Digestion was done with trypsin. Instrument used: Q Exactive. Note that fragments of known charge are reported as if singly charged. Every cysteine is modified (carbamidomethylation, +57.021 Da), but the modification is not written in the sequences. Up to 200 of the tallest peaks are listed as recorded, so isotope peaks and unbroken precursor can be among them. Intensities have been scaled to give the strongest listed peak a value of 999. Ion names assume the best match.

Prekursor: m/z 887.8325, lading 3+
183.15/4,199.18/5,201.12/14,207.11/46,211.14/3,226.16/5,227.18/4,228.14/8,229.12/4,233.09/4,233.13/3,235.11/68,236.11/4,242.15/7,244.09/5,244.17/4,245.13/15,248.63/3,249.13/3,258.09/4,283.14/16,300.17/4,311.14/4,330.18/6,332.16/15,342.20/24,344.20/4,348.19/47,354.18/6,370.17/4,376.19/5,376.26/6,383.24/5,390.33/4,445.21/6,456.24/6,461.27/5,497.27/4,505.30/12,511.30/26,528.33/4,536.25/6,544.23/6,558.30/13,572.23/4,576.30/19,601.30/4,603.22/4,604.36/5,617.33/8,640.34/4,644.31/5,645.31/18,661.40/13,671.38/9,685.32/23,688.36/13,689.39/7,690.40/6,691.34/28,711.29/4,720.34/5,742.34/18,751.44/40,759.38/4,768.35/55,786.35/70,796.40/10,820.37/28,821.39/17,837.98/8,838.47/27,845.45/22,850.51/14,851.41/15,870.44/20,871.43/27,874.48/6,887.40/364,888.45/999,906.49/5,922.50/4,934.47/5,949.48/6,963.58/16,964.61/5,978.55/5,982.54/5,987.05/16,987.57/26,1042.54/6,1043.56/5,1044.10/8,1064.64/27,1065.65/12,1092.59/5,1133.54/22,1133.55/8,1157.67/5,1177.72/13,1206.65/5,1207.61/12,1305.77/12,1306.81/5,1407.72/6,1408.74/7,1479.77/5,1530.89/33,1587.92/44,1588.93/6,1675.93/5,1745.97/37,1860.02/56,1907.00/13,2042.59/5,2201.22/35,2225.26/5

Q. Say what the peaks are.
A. 376.26 y3 +TKK, 505.30 y4 +E, 604.36 y5 +V, 751.44 y6 +F, 850.51 y7 +V, 963.58 y8 +L, 1064.64 y9 +T, 1177.72 y10 +L, 1305.77 y11 +Q, 1530.89 y13 +PQ, 1587.92 y14 +G, 837.98 y15 2+ +S, 1745.97 y16 +A, 1860.02 y17 +N, 987.05 y18 2+ +L, 2201.22 y20 +DL, 1157.67 y21 2+ +L, 235.11 b2 +SF, 348.19 b3 +L, 461.27 b4 +L, 576.30 b5 +D, 689.39 b6 +L, 987.57 b9 +LNA, 978.55 y18-NH3 2+, 1092.59 y20-NH3 2+, 330.18 b3-H2O, 558.30 b5-H2O, 671.38 b6-H2O, 207.11 a2, 661.40 a6, 199.18 internal LL-CO, 201.12 internal LD-CO, 227.18 internal LL, 228.14 internal LN, 229.12 internal LD, 242.15 internal QL, 283.14 internal GPQ, 342.20 internal LLD, 354.18 internal PQQ, 370.17 internal SGPQ, 376.19 internal FVE, 456.24 internal DLLN, 236.11 b2 13C, 1588.93 y14 13C

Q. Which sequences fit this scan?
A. SFLLDLLNASGPQQLTLVFVETKK
Certainty: 99%
Other possibilities: n/a

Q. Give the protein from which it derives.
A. RNA helicase (NEMVEDRAFT_v1g235676, A7SM49), residues 437 to 460 (not unique: other genes encoding it, 1).

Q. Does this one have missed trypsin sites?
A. missed=1; after K23.